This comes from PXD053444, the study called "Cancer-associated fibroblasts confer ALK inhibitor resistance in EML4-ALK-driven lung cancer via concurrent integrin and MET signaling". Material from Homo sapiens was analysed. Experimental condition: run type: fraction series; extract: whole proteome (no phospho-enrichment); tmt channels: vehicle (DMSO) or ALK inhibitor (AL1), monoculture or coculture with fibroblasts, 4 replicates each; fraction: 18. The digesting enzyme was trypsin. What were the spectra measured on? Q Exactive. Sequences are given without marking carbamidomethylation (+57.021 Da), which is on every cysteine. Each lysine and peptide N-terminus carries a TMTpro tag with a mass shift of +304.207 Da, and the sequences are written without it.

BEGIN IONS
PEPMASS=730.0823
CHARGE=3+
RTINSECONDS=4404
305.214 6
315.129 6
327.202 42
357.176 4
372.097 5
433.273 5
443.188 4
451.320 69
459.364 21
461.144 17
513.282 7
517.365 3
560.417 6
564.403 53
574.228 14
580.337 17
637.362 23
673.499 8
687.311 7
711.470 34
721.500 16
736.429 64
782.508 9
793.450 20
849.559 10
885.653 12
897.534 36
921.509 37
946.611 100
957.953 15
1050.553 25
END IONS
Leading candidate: GAFGVGQEQIDAFLK
Confidence in the match: 0.99
Elemental formula: C88[13C]14H160N20[15N]4O28 | Theoretical neutral mass: 2187.2185 Da | Share of listed intensity explained: 59% | Bonds covered: 12 of 14 | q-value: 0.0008 | Source protein: CCR4-NOT transcription complex subunit 1 (CNOT1, A5YKK6) | Position in protein: 194-208 | Protein's organism: Homo sapiens
Fragment assignments: 451.320 [y1]; 736.429 [b5]; 564.403 [y2]; 921.509 [b7]; 897.534 [y5]; 711.470 [y3]; 1050.553 [b8]; 637.362 [b4]; 793.450 [b6]; 580.337 [b3]; 782.508 [y4]; 315.129 [GQE internal]; 305.214 [cleaved tag]; 433.273 [b2]; 443.188 [GQEQ internal]; 357.176 [QID internal]